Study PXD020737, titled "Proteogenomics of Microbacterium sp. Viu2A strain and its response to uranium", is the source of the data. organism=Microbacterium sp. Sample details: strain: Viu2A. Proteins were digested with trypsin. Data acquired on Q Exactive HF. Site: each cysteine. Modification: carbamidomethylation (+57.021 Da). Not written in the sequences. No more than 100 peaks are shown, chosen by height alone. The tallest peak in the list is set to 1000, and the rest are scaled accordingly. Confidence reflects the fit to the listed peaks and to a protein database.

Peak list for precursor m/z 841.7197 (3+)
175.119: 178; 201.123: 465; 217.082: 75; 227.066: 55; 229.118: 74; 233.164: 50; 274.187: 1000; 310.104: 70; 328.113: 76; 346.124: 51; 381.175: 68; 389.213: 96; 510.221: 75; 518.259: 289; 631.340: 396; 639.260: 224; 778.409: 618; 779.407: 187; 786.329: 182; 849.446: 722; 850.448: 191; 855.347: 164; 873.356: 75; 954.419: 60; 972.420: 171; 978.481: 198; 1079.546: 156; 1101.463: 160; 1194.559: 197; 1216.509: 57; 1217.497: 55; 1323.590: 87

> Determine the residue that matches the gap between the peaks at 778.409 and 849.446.
Delta = 71.037; match: alanine (A) (residue mass 71.037).

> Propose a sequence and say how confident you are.
DLPGPEEEFSVEDTEAFIEDVR
Confidence: 0.99
Other possibilities: none found

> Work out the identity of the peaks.
175.119 y1; 201.123 a2; 217.082 internal DT; 229.118 b2; 274.187 y2; 328.113 internal EDT-18; 346.124 internal EDT; 381.175 internal PGPE; 389.213 y3; 510.221 internal PGPEE; 518.259 y4; 631.340 y5; 639.260 internal PGPEEE; 778.409 y6; 779.407 y6+i; 849.446 y7; 850.448 y7+i; 978.481 y8; 1079.546 y9; 1101.463 b10; 1194.559 y10; 1323.590 y11